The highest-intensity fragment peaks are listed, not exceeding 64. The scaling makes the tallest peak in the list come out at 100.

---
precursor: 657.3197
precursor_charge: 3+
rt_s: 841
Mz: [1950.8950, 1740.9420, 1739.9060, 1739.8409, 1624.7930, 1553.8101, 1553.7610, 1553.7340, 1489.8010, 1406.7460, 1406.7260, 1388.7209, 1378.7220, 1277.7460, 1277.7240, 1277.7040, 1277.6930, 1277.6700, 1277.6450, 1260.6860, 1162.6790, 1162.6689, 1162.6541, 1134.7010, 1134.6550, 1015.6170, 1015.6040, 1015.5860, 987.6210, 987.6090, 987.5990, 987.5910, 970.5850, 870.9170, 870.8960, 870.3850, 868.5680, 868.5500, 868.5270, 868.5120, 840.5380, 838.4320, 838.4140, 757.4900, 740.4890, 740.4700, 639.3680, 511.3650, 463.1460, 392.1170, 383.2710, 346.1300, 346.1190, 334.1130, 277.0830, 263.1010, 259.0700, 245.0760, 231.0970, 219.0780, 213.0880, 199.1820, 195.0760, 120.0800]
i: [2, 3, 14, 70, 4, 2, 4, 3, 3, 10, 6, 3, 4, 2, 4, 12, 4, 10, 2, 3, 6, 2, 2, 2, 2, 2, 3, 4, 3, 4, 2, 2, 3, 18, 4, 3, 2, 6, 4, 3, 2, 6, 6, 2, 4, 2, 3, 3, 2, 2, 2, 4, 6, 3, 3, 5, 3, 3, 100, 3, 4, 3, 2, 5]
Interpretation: ILRKTQQFFDEM(ox)ADPD - secure
Mods: oxidation on M12
Formula: C86H132N22O29S
Theoretical neutral mass: 1968.9251 Da
Explained intensity: 63%
Bonds covered: 11 of 15
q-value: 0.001
From protein: V-type proton ATPase 116 kDa subunit a 1 (ATP6V0A1, Q93050)
Protein positions: 131-146
Explained peaks: Imm-F at 120.0800 | a2 at 199.1820 | y2-H2O at 213.0880 | internal M(ox)A at 219.0780 | y2 at 231.0970 | internal DE at 245.0760 | internal EM(ox)-H2O at 259.0700 | internal FD at 263.1010 | internal EM(ox) at 277.0830 | y3 at 346.1190 | b3 at 383.2710 | internal DEM(ox)A at 463.1460 | b4 at 511.3650 | b6 at 740.4700 | a7 at 840.5380 | b7 at 868.5270 | a8 at 987.5990 | b8 at 1015.6040 | b9 at 1162.6689 | b10-NH3 at 1260.6860 | b10 at 1277.7040 | b11-H2O at 1388.7209 | b11 at 1406.7460 | b12 at 1553.7610 | b13 at 1624.7930 | b14 at 1739.8409

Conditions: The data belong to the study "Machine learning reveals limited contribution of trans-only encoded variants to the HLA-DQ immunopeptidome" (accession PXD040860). The sample comes from Homo sapiens. Experimental condition: run type: fraction series; strain: IHW09084; material: HLA-homozygous B lymphoblastoid cells; medium: RPMI with 15% fetal bovine serum and sodium pyruvate; extract: HLA-DQ-bound peptides (SPVL3 antibody affinity eluate); fraction: RP-HPLC fraction 22. Protease treatment was omitted before the peptides were measured. The data come from TripleTOF 5600.